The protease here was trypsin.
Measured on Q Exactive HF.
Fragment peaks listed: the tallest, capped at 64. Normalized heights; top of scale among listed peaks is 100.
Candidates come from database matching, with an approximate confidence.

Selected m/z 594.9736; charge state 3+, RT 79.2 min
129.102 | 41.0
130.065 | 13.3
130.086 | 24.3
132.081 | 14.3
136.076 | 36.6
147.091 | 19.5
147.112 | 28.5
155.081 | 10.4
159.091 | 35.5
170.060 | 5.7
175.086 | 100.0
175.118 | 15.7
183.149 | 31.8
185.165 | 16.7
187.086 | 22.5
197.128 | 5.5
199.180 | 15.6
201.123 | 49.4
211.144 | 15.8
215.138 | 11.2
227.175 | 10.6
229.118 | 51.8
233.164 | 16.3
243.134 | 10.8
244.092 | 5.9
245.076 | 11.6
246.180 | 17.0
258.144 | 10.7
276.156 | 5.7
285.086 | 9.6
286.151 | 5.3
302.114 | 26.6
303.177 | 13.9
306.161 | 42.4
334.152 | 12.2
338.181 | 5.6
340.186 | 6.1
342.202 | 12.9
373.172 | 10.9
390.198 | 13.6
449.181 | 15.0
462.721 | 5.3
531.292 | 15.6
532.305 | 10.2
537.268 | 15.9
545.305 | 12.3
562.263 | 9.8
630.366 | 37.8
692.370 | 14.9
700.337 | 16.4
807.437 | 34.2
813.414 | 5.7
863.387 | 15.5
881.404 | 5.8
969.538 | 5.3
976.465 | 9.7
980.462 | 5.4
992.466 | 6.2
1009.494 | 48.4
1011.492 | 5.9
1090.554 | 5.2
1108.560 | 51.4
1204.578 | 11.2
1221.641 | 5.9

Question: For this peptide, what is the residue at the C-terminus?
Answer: K, that is, lysine.

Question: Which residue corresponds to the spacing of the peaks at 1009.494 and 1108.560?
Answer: A residue mass of 99.068, that of valine (V), matches the observed gap of 99.066.

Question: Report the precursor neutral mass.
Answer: 1781.899 Da, i.e. (m/z − 1.00728) × 3.

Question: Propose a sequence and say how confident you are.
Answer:
#1 FWDLIVSEDRFEVK | 98%

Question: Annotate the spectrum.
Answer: y1-H2O (129.102), y1-NH3 (130.086), y1 (147.112), immonium W (159.091), y2 (246.180), a2 (306.161), b2 (334.152), internal DLI (342.202), b3 (449.181), b4 (562.263), y8-NH3 (992.466), y8 (1009.494), y9-H2O (1090.554), y9 (1108.560), y10 (1221.641)

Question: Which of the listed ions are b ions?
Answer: b2, b3 and b4.

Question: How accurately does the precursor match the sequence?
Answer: The expected m/z is 594.9736, making the error +0.1 ppm.

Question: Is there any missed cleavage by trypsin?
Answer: Number missed: 1, directly after R10.